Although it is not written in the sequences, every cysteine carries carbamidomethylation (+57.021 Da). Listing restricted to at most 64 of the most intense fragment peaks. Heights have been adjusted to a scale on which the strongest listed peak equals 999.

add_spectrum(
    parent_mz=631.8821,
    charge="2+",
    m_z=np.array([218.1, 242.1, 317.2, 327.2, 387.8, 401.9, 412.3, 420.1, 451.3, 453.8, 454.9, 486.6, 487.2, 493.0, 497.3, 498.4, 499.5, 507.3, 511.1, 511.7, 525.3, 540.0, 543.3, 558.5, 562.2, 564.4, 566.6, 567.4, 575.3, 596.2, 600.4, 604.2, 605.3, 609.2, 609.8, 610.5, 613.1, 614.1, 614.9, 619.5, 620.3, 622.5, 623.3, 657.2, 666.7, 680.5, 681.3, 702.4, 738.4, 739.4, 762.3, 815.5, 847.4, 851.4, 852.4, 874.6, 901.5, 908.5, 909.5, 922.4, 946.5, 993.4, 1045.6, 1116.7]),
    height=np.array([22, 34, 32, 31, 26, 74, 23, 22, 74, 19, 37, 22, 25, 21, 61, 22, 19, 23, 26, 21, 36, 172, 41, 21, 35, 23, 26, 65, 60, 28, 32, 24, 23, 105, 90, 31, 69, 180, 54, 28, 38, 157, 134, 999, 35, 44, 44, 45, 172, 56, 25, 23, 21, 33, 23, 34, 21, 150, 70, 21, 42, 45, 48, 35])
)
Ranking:
#1 LAGLGLGGHAVVAK - 99%
Mods: none
Calculated monoisotopic mass: 1261.7507 Da
Share of listed intensity explained: 34%
Cleavages seen: 12 of 13
Protein match: Uncharacterized protein (CHLRE_14g615450v5, A0A2K3CXJ4)
Residues: 805-818
Precursor neutral mass: 1261.750 Da
Fragment assignments:
218.1 y(2)
242.1 b(3)
317.2 y(3)
327.2 a(4)
412.3 b(5)
487.2 y(5)
497.3 a(6)
507.3 b(6)-H2O
525.3 b(6)
540.0 y(12)(2+)
564.4 b(7)-H2O
575.3 y(13)(2+)
622.5 prec-H2O(2+)
681.3 y(7)
738.4 y(8)
739.4 y(8) 13C
847.4 b(10)
851.4 y(9)
852.4 y(9) 13C
908.5 y(10)
909.5 y(10) 13C
946.5 b(11)
1045.6 b(12)
1116.7 b(13)

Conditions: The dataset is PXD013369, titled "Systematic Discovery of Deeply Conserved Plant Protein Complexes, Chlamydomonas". Source organism: Chlamydomonas reinhardtii. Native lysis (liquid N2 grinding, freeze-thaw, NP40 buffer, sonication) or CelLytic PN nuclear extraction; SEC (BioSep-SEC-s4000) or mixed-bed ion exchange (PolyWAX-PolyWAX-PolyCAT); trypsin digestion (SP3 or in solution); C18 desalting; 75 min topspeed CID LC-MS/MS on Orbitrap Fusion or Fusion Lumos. Sample conditions: run type: fraction series; strain: UTEX 2337 (cell wall-less); material: whole cells; extract: nuclear extract (CelLytic PN kit); method: size exclusion fractionation (BioSep-SEC-s4000), Orbitrap Fusion; fraction: 14. Digestion protease: trypsin. Expect fragment mass errors of up to 0.5 m/z.